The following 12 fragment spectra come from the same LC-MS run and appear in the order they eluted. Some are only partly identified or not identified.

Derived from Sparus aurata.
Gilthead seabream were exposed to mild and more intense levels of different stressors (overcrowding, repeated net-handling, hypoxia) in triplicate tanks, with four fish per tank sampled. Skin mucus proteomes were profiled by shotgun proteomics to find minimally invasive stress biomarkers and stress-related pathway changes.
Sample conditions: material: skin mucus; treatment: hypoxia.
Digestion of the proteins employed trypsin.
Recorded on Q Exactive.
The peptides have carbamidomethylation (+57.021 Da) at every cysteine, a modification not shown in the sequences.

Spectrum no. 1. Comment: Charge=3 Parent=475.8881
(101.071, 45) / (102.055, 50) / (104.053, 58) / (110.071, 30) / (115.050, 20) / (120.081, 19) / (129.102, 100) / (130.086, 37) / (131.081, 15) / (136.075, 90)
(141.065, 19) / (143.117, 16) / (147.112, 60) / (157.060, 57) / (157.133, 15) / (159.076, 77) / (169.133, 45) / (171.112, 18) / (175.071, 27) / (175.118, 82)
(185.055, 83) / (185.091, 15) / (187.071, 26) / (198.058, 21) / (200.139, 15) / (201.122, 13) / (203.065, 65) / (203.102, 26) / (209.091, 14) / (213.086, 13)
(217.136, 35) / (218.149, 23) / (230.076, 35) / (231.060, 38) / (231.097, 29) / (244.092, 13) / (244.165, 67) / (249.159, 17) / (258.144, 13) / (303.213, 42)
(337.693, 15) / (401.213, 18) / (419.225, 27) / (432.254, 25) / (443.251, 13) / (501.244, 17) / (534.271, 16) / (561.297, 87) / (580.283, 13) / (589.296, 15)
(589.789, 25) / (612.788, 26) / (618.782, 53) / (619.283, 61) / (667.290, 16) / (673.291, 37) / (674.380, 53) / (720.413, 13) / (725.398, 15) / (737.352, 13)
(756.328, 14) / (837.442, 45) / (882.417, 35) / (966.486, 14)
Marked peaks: 175.118: y1, 303.213: y2, 432.254: y3, 561.297: y4, 674.380: y5, 337.693: y5 2+, 837.442: y6, 419.225: y6 2+, 966.486: y7, 534.271: y8 2+, 231.060: b2, 589.296: y9-H2O 2+, 589.789: y9-NH3 2+, 203.065: a2, 101.071: imm(Q), 102.055: imm(E), 136.075: imm(Y)
Suggested sequence: DDQTEYIEEKR
Certainty: 99%
Calculated monoisotopic mass: 1424.6420 Da
Mass error: +0.4 ppm
Bond coverage: 9 of 10
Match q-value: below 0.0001
Neutral mass: 1424.642 Da

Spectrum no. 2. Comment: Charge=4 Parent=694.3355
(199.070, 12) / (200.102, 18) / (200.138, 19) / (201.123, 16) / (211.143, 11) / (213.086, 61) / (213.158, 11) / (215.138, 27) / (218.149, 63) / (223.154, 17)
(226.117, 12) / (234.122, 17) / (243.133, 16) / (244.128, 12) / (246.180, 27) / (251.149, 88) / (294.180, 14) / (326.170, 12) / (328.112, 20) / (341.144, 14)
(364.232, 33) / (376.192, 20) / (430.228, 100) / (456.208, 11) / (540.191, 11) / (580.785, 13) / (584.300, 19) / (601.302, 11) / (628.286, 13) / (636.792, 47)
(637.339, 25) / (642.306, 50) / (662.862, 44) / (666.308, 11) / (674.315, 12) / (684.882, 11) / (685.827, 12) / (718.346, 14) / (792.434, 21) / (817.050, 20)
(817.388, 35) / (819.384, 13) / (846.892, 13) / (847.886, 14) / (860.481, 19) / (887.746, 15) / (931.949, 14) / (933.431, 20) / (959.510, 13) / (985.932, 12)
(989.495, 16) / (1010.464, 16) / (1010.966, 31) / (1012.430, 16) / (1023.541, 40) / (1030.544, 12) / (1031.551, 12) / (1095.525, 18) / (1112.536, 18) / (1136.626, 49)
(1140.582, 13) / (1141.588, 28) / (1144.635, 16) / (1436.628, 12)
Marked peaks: 218.149: y2, 430.228: y4, 642.306: y6, 1095.525: y10, 933.431: y16 2+, 817.050: y21 3+, 887.746: y23 3+, 211.143: b2, 326.170: b3, 1010.464: b17 2+, 200.138: y2-H2O, 201.123: y2-NH3, 989.495: b9-NH3, 328.112: internal-DPD, 341.144: internal-PEN, 456.208: internal-PDDK, 540.191: internal-PDPDD, 584.300: internal-PDDKK, 666.308: internal-PENIPD, 817.388: y21 3+ iso1, 1010.966: b17 2+ iso1
Suggested sequence: IPDPDDKKPEDWDKPENIPDPDAK
Certainty: 90%
Calculated monoisotopic mass: 2773.3083 Da
Mass error: +1.7 ppm
Bond coverage: 9 of 23
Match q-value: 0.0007
Protein: Calreticulin (CALR, A0A671VE88)
Location: 226-249
Neutral mass: 2773.313 Da

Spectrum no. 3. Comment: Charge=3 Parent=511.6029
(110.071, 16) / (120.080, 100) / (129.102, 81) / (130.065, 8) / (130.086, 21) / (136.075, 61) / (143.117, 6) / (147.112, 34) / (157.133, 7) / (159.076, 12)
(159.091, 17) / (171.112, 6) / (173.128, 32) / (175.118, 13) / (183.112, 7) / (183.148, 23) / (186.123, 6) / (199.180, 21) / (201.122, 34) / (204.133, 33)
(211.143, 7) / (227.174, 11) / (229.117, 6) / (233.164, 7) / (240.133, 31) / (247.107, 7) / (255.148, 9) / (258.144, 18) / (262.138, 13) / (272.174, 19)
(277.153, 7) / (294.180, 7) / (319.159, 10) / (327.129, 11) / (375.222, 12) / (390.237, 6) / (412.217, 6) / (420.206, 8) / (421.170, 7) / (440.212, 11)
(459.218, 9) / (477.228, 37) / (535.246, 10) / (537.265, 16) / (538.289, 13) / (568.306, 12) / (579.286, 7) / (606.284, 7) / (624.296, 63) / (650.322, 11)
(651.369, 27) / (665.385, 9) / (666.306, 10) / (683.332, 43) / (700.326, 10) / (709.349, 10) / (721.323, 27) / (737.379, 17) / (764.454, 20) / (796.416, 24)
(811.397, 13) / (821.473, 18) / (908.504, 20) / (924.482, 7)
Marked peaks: 147.112: y1, 204.133: y2, 319.159: y3, 420.206: y4, 477.228: y5, 624.296: y6, 737.379: y7, 229.117: b2, 683.332: b6, 796.416: b7, 129.102: y1-H2O, 130.086: y1-NH3, 186.123: y2-H2O, 459.218: y5-H2O, 606.284: y6-H2O, 666.306: b6-NH3, 201.122: a2, 327.129: internal-PDN, 421.170: internal-FGTD, 440.212: internal-PDNI, 120.080: imm(F)
Suggested sequence: DLKPDNILFGTDGK
Certainty: 99%
Calculated monoisotopic mass: 1531.7882 Da
Mass error: -0.9 ppm
Bond coverage: 9 of 13
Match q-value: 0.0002
Neutral mass: 1531.787 Da
Another precursor seems to contribute: GSLIIYLDK [z=2] - 258.144: b3, 262.138: y2, 375.222: y3, 651.369: y5, 764.454: y6

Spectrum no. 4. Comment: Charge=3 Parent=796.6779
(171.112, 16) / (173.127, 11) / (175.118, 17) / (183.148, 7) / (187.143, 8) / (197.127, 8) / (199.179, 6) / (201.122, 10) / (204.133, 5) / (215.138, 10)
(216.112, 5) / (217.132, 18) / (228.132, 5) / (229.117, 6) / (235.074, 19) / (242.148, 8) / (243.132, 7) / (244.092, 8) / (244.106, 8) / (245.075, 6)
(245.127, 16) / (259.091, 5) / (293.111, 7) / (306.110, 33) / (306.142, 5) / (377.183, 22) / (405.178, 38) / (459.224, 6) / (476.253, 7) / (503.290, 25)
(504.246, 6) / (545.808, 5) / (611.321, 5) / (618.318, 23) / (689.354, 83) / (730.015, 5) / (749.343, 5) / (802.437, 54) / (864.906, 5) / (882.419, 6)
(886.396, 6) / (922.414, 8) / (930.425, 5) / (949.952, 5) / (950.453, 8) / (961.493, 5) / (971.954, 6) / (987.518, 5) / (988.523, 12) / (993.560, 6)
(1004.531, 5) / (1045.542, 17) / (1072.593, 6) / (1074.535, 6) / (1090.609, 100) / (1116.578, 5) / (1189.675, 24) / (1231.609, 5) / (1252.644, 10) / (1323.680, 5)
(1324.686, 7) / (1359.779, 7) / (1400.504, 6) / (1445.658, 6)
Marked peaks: 175.118: y1, 503.290: y4, 618.318: y5, 689.354: y6, 802.437: y7, 988.523: y8, 1045.542: y9, 1116.578: y10, 1231.609: y11, 306.142: b3, 1400.504: b13, 244.092: internal-DAG
Suggested sequence: AAYEDGFDQCDAGWIADQTVR
Certainty: 99%
Calculated monoisotopic mass: 2387.0124 Da
Mass error: -0.2 ppm
Bond coverage: 10 of 20
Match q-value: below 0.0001
Neutral mass: 2387.012 Da

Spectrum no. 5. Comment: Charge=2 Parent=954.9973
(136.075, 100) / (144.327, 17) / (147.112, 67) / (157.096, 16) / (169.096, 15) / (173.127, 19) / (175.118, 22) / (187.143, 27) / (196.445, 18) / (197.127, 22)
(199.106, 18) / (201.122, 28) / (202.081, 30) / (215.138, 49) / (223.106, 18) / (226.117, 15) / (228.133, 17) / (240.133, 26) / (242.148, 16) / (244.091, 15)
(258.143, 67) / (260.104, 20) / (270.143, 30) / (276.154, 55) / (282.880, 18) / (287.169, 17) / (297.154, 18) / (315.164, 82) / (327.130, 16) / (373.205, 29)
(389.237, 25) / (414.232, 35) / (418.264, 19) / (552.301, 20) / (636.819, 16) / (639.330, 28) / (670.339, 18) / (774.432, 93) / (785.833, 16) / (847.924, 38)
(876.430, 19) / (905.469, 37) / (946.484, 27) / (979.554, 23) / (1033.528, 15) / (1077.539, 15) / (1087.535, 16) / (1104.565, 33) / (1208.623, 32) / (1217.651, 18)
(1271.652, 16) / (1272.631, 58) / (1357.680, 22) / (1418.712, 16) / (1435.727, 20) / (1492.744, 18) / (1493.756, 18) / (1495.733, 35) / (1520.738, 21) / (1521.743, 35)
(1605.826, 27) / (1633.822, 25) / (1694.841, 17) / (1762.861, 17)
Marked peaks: 147.112: y1, 276.154: y2, 389.237: y3, 552.301: y4, 639.330: y5, 979.554: y8, 1208.623: y10, 1694.841: y14, 847.924: y14 2+, 215.138: b2, 1357.680: b12, 1520.738: b13, 1633.822: b14, 1762.861: b15, 258.143: y2-H2O, 1077.539: y9-NH3, 1418.712: y12-NH3, 197.127: b2-H2O, 670.339: b12-H2O 2+, 187.143: a2, 1492.744: a13, 1605.826: a14, 946.484: p-NH3 2+, 228.133: internal-NL, 260.104: internal-MQ, 136.075: imm(Y), 1493.756: a13 iso1, 1521.743: b13 iso1
Suggested sequence: ITMQNLNDRLASYLEK
Certainty: 99%
Calculated monoisotopic mass: 1907.9775 Da
Mass error: +1.3 ppm
Bond coverage: 8 of 15
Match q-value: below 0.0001
Protein: Keratin 99 (LOC115581206, A0A671TU92)
Location: 169-184
Neutral mass: 1907.980 Da

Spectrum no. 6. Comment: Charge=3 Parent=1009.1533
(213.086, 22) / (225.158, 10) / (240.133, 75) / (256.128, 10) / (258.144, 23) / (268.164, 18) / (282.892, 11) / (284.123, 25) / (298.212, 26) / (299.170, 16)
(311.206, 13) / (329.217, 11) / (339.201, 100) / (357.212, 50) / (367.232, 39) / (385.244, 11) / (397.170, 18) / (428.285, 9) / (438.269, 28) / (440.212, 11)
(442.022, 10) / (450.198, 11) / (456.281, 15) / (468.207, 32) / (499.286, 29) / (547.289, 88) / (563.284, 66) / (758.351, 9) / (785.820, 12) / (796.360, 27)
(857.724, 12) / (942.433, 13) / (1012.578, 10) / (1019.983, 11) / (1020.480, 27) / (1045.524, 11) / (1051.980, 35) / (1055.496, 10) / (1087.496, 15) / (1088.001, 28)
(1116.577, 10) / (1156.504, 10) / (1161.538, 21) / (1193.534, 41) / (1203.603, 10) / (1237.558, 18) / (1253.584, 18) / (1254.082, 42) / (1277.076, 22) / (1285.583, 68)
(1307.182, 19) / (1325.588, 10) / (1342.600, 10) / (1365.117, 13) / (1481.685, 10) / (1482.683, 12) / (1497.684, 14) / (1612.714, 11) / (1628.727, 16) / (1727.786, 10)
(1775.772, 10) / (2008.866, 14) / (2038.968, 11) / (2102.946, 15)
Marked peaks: 547.289: y5, 1325.588: y11, 1481.685: y13, 1628.727: y14, 1727.786: y15, 2102.946: y18, 1051.980: y18 2+, 1087.496: y19 2+, 1193.534: y21 2+, 1285.583: y23 2+, 298.212: b3, 385.244: b4, 456.281: b5, 2038.968: y18-CH4SO, 1019.983: y18-CH4SO 2+, 1055.496: y19-CH4SO 2+, 1161.538: y21-CH4SO 2+, 1253.584: y23-CH4SO 2+, 1277.076: y23-NH3 2+, 367.232: b4-H2O, 438.269: b5-H2O, 428.285: a5, 240.133: internal-VSA-H2O, 256.128: internal-SAP, 258.144: internal-VSA, 284.123: internal-PDA, 357.212: internal-VVSA, 397.170: internal-PSPD, 468.207: internal-PSPDA, 1088.001: y19 2+ iso1, 1254.082: y23-CH4SO 2+ iso1, 1482.683: y13 iso1
Suggested sequence: VVVSAPSPDAPMFVM[Oxidation]GVNEEKYDPATMK
Certainty: 45%
Other possibilities: VVVSAPSPDAPMFVMGVNEEKYDPATM[Oxidation]K, 40%
Protein: Glyceraldehyde-3-phosphate dehydrogenase (GAPDHS, A0A671WFH9)
Location: 118-145
Neutral mass: 3024.438 Da

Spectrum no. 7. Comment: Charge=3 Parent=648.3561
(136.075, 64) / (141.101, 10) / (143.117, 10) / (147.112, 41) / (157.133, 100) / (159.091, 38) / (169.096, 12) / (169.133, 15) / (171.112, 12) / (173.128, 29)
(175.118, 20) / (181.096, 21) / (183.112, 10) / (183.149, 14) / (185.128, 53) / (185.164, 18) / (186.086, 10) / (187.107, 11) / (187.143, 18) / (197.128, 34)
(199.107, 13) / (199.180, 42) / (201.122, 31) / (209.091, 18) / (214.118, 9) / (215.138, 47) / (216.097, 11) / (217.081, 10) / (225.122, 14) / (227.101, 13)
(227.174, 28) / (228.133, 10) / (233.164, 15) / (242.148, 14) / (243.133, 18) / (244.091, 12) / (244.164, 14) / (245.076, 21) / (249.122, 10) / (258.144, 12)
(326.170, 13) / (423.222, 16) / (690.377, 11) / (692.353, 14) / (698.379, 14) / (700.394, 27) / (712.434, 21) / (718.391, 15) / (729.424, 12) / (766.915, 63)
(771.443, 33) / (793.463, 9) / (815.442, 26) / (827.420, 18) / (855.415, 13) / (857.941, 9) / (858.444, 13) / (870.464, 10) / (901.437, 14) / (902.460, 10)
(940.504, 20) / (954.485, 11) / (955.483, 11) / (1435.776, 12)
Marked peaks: 147.112: y1, 698.379: y6, 827.420: y7, 940.504: y8, 1435.776: y13, 718.391: y13 2+, 766.915: y14 2+, 815.442: y15 2+, 185.128: b2, 700.394: b7-H2O, 157.133: a2, 326.170: internal-PLD, 423.222: internal-PPLD
Suggested sequence: AIEPPPLDAVIEAEHTLK
Certainty: 90%
Calculated monoisotopic mass: 1942.0411 Da
Mass error: +2.7 ppm
Bond coverage: 8 of 17
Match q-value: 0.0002
Protein: RNA helicase (DHX9, A0A671U4Q9)
Location: 855-872
Neutral mass: 1942.046 Da

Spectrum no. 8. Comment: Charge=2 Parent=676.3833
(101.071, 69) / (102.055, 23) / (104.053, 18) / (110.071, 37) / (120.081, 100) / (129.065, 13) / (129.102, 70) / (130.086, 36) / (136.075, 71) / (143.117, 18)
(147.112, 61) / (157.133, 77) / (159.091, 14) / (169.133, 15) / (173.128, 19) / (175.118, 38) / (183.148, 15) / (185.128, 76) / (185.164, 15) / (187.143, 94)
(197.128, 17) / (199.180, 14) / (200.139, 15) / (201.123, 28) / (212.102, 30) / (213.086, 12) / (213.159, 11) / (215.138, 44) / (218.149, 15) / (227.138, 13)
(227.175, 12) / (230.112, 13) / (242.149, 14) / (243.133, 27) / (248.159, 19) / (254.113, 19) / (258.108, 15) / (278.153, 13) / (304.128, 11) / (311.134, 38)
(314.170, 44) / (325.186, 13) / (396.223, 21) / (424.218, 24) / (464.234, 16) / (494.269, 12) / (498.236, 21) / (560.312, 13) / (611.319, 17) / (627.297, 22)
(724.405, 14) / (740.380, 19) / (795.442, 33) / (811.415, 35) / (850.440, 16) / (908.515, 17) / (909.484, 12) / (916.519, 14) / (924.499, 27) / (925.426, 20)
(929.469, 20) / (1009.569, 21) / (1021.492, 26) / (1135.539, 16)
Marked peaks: 147.112: y1, 278.153: y2, 498.236: y4, 611.319: y5, 724.405: y6, 795.442: y7, 908.515: y8, 1009.569: y9, 215.138: b2, 129.102: y1-H2O, 130.086: y1-NH3, 560.312: y10-H2O 2+, 197.128: b2-H2O, 325.186: b3-H2O, 187.143: a2, 101.071: imm(Q), 104.053: imm(M), 136.075: imm(Y)
Suggested sequence: TLQTIALLGYMK
Certainty: 99%
Calculated monoisotopic mass: 1350.7581 Da
Mass error: -4.5 ppm
Bond coverage: 9 of 11
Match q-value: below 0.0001
Protein: SNF2 related chromatin remodeling ATPase 5 (SMARCA1, A0A671UXN3)
Location: 194-205
Neutral mass: 1350.752 Da

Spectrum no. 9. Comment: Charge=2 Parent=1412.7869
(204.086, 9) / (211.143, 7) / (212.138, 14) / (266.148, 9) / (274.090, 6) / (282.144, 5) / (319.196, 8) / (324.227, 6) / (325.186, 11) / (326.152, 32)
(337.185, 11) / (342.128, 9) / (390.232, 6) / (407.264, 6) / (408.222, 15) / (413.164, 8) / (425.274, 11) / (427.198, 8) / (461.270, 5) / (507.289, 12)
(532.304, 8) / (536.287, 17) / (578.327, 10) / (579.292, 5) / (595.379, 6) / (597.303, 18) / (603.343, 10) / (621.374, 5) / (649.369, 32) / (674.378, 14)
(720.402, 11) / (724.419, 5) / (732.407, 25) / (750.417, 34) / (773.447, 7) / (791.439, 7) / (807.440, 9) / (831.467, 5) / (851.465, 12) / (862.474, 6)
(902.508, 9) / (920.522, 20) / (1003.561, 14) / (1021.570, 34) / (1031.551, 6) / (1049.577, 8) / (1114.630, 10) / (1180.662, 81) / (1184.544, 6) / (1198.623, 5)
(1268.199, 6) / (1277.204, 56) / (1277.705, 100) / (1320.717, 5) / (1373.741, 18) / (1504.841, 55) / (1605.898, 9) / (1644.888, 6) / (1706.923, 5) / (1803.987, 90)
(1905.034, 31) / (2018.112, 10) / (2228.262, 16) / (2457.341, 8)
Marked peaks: 319.196: y3, 390.232: y4, 461.270: y5, 532.304: y6, 603.343: y7, 674.378: y8, 773.447: y9, 1180.662: y14, 1504.841: y18, 1605.898: y19, 1706.923: y20, 1803.987: y21, 1905.034: y22, 2018.112: y23, 2228.262: y25, 1114.630: y25 2+, 1277.204: y28 2+, 597.303: b6, 807.440: b8, 920.522: b9, 1021.570: b10, 1320.717: b13, 1644.888: b17, 1268.199: y28-H2O 2+, 579.292: b6-H2O, 1003.561: b10-H2O, 211.143: internal-PL, 266.148: internal-PPA, 324.227: internal-PLL, 325.186: internal-PGGL, 326.152: internal-PPM, 337.185: internal-PPAA, 408.222: internal-PPAAA, 425.274: internal-PLLT, 427.198: internal-TPPM, 507.289: internal-PPAAAV, 536.287: internal-PPMPL, 649.369: internal-PPMPLL, 1277.705: y28 2+ iso1
Suggested sequence: AVTPPMPLLTPTTPGGLPPAAAVAAAAATAK
Certainty: 99%
Calculated monoisotopic mass: 2823.5568 Da
Mass error: +0.9 ppm
Bond coverage: 16 of 30
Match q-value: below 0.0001
Protein: Poly-U binding splicing factor b (PUF60, A0A671XYB3)
Location: 296-326
Neutral mass: 2823.559 Da

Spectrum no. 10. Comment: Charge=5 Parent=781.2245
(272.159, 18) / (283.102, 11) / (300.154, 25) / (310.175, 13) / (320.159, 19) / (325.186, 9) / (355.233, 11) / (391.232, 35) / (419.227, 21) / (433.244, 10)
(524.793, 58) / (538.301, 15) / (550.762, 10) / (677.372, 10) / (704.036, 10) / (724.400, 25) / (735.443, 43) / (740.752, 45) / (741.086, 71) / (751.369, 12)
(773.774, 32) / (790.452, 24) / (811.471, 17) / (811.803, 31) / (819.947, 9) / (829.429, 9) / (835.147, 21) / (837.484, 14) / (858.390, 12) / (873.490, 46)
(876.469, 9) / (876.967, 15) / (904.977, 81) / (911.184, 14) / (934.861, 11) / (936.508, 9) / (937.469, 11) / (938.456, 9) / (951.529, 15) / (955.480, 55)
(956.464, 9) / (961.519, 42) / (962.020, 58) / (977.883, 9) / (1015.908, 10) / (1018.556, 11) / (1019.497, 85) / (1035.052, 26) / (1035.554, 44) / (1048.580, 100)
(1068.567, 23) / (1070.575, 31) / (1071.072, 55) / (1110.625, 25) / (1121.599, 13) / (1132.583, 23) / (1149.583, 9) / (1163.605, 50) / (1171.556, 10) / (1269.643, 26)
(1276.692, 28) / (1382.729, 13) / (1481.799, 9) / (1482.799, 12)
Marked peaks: 310.175: y2, 735.443: y12 2+, 1110.625: y19 2+, 740.752: y19 3+, 773.774: y20 3+, 811.471: y21 3+, 835.147: y22 3+, 873.490: y23 3+, 911.184: y24 3+, 934.861: y25 3+, 977.883: y26 3+, 858.390: b9, 1171.556: b12, 391.232: y3-H2O, 283.102: b3-H2O, 741.086: y19 3+ iso1, 811.803: y21 3+ iso1
Suggested sequence: EGNANGTTLLEALDAIVPPSRPTDKPLRLPLQDVYK
Certainty: 90%
Calculated monoisotopic mass: 3901.0949 Da
Mass error: -2.3 ppm
Bond coverage: 11 of 35
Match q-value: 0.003
Neutral mass: 3901.086 Da

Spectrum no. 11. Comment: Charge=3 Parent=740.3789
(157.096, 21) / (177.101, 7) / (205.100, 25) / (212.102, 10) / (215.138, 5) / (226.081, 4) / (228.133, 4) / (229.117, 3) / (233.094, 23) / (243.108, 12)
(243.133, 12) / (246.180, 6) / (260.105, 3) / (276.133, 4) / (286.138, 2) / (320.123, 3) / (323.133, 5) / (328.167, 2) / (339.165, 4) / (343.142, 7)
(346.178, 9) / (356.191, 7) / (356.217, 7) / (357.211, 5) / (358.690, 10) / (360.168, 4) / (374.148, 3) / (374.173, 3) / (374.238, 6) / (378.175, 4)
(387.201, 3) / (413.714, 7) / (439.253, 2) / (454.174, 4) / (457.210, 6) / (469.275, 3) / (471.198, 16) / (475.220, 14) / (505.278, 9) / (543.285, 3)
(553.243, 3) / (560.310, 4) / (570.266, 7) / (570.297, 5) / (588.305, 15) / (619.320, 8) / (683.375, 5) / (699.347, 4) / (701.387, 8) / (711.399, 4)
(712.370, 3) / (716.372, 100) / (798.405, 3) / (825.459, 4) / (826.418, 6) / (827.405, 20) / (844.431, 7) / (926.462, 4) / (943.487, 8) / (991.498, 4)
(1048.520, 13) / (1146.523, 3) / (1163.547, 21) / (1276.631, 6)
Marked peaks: 246.180: y2, 374.238: y3, 505.278: y4, 619.320: y5, 716.372: y6, 358.690: y6 2+, 844.431: y7, 991.498: y8, 1048.520: y9, 1163.547: y10, 1276.631: y11, 233.094: b2, 346.178: b3, 475.220: b4, 588.305: b5, 701.387: b6, 943.487: b8, 357.211: y3-NH3, 699.347: y6-NH3, 827.405: y7-NH3, 1146.523: y10-NH3, 328.167: b3-H2O, 457.210: b4-H2O, 570.297: b5-H2O, 683.375: b6-H2O, 798.405: b7-NH3, 926.462: b8-NH3, 205.100: a2, 560.310: a5, 212.102: internal-PN, 215.138: internal-LE-CO, 228.133: internal-LN, 229.117: internal-LD, 243.108: internal-NQ, 243.133: internal-LE, 260.105: internal-MQ, 276.133: internal-FQ, 286.138: internal-LDG, 320.123: internal-DGF, 343.142: internal-PNM, 356.191: internal-LNQ, 356.217: internal-LEL, 374.148: internal-NMQ, 374.173: internal-MLE, 469.275: internal-LLNQ, 471.198: internal-QPNM, 570.266: internal-PNMQV
Suggested sequence: TMLELLNQLDGFQPNMQVK
Certainty: 99%
Calculated monoisotopic mass: 2218.1126 Da
Mass error: +1.0 ppm
Bond coverage: 15 of 18
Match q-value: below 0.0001
Protein: Proteasome 26S subunit, ATPase 3 (PSMC3, A0A671U207)
Location: 301-319
Neutral mass: 2218.115 Da

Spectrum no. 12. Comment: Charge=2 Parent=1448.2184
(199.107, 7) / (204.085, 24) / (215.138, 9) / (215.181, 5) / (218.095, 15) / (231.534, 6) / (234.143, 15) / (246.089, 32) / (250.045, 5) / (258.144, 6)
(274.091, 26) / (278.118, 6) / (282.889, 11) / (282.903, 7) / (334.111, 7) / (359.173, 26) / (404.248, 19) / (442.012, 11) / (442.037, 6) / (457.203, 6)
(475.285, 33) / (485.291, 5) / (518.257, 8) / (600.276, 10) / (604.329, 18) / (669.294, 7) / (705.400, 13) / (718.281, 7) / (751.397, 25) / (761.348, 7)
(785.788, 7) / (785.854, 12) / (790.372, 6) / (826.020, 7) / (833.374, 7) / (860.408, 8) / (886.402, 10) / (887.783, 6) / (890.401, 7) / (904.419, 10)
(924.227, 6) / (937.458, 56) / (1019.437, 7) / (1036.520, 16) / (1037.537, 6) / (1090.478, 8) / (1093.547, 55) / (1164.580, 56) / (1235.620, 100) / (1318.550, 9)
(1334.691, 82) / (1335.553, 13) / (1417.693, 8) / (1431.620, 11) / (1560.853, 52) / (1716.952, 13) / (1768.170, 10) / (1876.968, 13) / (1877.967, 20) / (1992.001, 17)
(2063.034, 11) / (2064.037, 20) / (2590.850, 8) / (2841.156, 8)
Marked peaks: 234.143: y2, 404.248: y4, 475.285: y5, 604.329: y6, 751.397: y7, 937.458: y9, 1036.520: y10, 1093.547: y11, 1164.580: y12, 1235.620: y13, 1334.691: y14, 1560.853: y16, 1716.952: y18, 1876.968: y19, 1992.001: y20, 2063.034: y21, 246.089: b2, 359.173: b3, 833.374: b8, 904.419: b9, 1019.437: b10, 1335.553: b13, 600.276: b6-H2O, 886.402: b9-H2O, 1431.620: b14-NH3, 218.095: a2, 215.138: internal-IT, 258.144: internal-GIS, 1877.967: y19 iso1, 2064.037: y21 iso1
Suggested sequence: NMITGTSQADCGVLIVAAGVGEFEAGISK
Certainty: 99%
Calculated monoisotopic mass: 2894.4154 Da
Mass error: +2.4 ppm
Bond coverage: 18 of 28
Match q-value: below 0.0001
Protein: Elongation factor 1-alpha (LOC115578801, A0A671YTV1)
Location: 101-129
Neutral mass: 2894.422 Da